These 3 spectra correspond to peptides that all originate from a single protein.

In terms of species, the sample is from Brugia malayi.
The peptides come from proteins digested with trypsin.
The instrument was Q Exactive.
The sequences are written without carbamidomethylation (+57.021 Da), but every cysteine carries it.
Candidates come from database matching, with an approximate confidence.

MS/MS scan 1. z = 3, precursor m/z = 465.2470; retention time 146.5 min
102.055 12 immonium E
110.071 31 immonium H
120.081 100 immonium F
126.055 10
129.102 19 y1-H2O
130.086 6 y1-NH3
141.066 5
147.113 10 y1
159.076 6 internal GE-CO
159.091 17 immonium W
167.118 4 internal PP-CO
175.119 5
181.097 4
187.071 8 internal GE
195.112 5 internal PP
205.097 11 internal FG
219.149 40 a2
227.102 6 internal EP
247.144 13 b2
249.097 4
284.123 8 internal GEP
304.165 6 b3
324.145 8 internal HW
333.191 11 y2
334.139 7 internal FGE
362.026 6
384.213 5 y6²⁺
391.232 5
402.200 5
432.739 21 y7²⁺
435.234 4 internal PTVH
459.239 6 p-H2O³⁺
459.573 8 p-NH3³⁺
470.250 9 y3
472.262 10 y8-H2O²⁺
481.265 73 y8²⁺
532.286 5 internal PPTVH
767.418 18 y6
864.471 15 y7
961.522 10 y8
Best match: VFGEPPPTVHWK [0.99]

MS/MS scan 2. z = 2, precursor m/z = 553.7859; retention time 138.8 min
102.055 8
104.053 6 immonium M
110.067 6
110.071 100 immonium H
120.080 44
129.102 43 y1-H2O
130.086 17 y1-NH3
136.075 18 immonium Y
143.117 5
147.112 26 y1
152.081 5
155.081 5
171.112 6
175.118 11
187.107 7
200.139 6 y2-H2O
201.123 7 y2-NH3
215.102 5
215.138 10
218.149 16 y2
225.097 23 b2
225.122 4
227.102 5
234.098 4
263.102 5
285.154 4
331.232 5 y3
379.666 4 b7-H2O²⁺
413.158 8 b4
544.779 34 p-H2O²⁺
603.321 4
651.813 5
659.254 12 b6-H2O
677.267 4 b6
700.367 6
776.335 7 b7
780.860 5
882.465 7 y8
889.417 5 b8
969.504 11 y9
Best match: HSGMYTVIAK [0.99]

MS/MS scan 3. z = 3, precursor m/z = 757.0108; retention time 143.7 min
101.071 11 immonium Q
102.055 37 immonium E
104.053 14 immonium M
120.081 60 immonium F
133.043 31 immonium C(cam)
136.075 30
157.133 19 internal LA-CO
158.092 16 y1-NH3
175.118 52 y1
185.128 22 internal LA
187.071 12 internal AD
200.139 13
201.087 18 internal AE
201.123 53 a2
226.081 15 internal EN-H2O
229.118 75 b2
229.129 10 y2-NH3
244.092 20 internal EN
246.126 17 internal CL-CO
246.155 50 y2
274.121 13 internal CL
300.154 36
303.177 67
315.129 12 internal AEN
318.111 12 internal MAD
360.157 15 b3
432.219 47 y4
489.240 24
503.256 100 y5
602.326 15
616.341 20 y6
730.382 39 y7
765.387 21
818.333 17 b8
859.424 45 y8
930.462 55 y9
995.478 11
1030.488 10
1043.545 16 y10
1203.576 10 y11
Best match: VEMADSGQFTCLAENIAGEAR [0.99]

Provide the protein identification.
Bm3485 (Bm3485, A0A0H5SAF4).